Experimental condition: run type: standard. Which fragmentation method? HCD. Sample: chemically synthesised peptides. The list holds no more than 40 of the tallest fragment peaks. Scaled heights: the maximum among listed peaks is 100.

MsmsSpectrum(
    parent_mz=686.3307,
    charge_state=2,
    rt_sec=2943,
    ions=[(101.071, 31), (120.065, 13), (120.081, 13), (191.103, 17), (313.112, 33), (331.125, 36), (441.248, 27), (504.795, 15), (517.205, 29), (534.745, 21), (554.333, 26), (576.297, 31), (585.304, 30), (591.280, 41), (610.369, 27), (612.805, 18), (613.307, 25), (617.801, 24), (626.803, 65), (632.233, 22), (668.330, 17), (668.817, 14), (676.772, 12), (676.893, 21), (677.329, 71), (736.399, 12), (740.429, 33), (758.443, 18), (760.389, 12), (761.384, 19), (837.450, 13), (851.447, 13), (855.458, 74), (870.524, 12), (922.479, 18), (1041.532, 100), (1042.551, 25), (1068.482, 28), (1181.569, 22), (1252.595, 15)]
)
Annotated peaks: {"101.07": "immonium Q", "120.07": "y1", "191.10": "y2", "313.11": "b3-H2O", "331.13": "b3", "441.25": "y4", "517.21": "b4", "534.75": "b9(2+)", "554.33": "y5", "576.30": "y10-H2O(2+)", "585.30": "y10(2+)", "591.28": "b10(2+)", "617.80": "b11-H2O(2+)", "626.80": "b11(2+)", "632.23": "b5", "677.33": "precursor-H2O(2+)", "740.43": "y7", "837.45": "y8-H2O", "855.46": "y8", "1041.53": "y9", "1068.48": "b9", "1181.57": "b10", "1252.60": "b11"}
What it could be:
  DSQWDSVLHIAT 99%
Modifications: none
Molecular formula: C60H90N16O21
Mass error: +0.1 ppm
Bonds covered: 9 of 11
Observed mass: 1370.647 Da
Residues the ladder does not order: D1-S2, S6-V7